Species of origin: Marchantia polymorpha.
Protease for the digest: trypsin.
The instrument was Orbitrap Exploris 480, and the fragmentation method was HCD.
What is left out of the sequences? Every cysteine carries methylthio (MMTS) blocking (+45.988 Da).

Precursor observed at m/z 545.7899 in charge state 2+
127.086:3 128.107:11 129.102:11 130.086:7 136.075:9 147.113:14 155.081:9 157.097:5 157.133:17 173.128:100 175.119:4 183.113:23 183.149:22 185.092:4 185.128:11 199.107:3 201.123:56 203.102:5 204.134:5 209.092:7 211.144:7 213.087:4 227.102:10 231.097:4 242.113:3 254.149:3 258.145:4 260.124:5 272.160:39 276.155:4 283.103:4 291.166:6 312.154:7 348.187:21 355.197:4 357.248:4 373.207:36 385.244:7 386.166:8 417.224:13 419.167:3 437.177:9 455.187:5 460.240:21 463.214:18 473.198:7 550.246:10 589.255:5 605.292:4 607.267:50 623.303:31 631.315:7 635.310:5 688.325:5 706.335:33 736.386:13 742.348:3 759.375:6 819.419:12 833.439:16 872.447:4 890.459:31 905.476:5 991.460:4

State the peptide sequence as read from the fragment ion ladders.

The precursor, m/z 545.7899 with charge state 2+, has neutral mass 1089.565 Da.

The y series goes from the C-terminus, and its starting value is water plus a proton (19.018):
y1 147.113: +128.095 = K
y2 204.134: +57.021 = G
y3 291.166: +87.032 = S
y4 348.187: +57.021 = G
y5 463.214: +115.027 = maybe D
y6 550.246: +87.032 = S
y7 607.267: +57.021 = G
y8 706.335: +99.068 = V
y9 819.419: +113.084 = L/I
y10 890.459: +71.040 = A
MH+ exceeds the last y ion by 200.11, corresponding to a gap (could be L/I + S, or T + V, in either order)

b ions: N-terminus first, starting mass one proton (1.007):
b2 201.123: +200.116 = a gap (could be L/I + S, or T + V, in either order)
b3 272.160: +71.037 = A
b4 385.244: +113.084 = L/I

These steps get as far as [gap 200.116]ALVGS[gap 115.027]GSGK, leaving the gaps open. Any L could be I.

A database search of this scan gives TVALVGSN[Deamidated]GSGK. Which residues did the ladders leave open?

200.116 Da is TV, whose residues add up to 200.116.
115.027 Da is N[Deamidated], whose residues add up to 115.027.
Total: 1089.567 Da calculated, 1089.565 Da from the precursor.

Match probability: 0.99
Annotated peaks: 147.113 = y1+ | 204.134 = y2+ | 291.166 = y3+ | 348.187 = y4+ | 463.214 = y5+ | 550.246 = y6+ | 607.267 = y7+ | 706.335 = y8+ | 819.419 = y9+ | 890.459 = y10+ | 201.123 = b2+ | 272.160 = b3+ | 385.244 = b4+ | 129.102 = y1-H2O+ | 130.086 = y1-NH3+ | 589.255 = y7-H2O+ | 688.325 = y8-H2O+ | 872.447 = y10-H2O+ | 183.113 = b2-H2O+ | 254.149 = b3-H2O+ | 173.128 = a2+ | 357.248 = a4+ | 157.097 = int(VG) | 157.133 = int(AL-CO) | 185.128 = int(AL)